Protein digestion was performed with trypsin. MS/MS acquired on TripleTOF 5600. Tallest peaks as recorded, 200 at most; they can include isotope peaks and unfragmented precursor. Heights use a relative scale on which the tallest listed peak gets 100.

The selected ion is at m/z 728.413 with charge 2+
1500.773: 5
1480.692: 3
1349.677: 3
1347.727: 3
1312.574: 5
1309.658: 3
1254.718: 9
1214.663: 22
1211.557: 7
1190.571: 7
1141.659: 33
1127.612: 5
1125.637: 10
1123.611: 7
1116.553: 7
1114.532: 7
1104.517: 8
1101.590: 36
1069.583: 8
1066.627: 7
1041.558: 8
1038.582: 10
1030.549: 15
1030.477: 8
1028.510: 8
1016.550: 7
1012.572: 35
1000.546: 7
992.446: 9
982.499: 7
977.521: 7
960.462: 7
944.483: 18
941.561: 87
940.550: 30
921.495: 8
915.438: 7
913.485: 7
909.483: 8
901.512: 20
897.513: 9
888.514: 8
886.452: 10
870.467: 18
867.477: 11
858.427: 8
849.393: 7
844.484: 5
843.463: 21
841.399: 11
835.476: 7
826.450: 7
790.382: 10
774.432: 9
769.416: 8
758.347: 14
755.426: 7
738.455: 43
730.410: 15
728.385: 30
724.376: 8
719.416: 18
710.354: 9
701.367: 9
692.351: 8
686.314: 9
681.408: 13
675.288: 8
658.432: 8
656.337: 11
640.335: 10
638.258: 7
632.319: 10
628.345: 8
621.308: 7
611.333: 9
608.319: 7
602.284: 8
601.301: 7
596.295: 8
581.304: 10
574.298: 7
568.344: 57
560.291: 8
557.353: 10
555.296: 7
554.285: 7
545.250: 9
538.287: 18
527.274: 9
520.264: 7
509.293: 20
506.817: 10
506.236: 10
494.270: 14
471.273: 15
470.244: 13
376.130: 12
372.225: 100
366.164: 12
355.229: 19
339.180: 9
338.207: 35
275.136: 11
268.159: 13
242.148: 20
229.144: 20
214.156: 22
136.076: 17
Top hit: QLLAEYGIPVPAGK, very strong
Share of listed intensity explained: 31%
Backbone bonds with an ion: 7 of 13
Assignments:
ion	m/z
y4	372.225
y6	568.344
y8	738.455
y11	1101.590
b3-NH3	338.207
y12	1214.663
a2	214.156
b2	242.148
y9	901.512
b3	355.229
b5-NH3	538.287
prec-H2O++	719.416
b8-H2O	870.467
imm. Y	136.076
y10	1030.549